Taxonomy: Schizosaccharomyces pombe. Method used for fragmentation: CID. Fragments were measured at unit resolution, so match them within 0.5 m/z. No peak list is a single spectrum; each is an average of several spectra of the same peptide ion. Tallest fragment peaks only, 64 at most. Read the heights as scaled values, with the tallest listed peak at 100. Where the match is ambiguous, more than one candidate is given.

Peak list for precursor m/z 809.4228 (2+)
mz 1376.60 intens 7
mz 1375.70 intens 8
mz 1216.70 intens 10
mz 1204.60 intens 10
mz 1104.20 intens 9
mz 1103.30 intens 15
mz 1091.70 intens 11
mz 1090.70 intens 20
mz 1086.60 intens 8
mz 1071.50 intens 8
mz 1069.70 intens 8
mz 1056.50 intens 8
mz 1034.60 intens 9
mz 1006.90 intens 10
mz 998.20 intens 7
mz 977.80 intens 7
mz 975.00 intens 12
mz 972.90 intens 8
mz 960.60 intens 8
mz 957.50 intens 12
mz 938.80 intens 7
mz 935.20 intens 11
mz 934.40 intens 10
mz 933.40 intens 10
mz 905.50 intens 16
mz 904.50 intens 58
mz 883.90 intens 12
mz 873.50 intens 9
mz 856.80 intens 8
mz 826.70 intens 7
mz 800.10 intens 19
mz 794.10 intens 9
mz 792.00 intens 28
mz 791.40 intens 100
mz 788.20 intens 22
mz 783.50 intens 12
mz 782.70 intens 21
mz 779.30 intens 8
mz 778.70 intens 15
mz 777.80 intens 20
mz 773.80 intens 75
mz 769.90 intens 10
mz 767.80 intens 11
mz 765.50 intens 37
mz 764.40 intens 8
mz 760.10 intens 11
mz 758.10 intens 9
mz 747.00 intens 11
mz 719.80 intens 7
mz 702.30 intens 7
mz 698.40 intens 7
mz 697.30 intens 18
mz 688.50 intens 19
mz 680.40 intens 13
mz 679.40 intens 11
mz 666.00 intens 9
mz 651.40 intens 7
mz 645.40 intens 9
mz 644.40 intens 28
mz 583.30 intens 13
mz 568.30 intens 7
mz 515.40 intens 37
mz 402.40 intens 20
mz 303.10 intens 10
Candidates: {"IEGGGNWIFEIVQR": "almost certain, 99%"}
PTMs: none
Theoretical neutral mass: 1616.8311 Da
Backbone bonds with an ion: 9 of 13
Order not fixed by the main ion series: I1-E2, Q13-R14
Ion assignments: 303.10 (y2) | 402.40 (y3) | 515.40 (y4) | 644.40 (y5) | 645.40 (y5 13C) | 688.50 (y12^2) | 697.30 (b7-17) | 698.40 (b7-17 13C) | 791.40 (y6) | 904.50 (y7) | 905.50 (y7 13C) | 957.50 (b9-17) | 1086.60 (b10-17) | 1090.70 (y8) | 1091.70 (y8 13C) | 1204.60 (y9) | 1216.70 (b11) | 1375.70 (y12) | 1376.60 (y12 13C)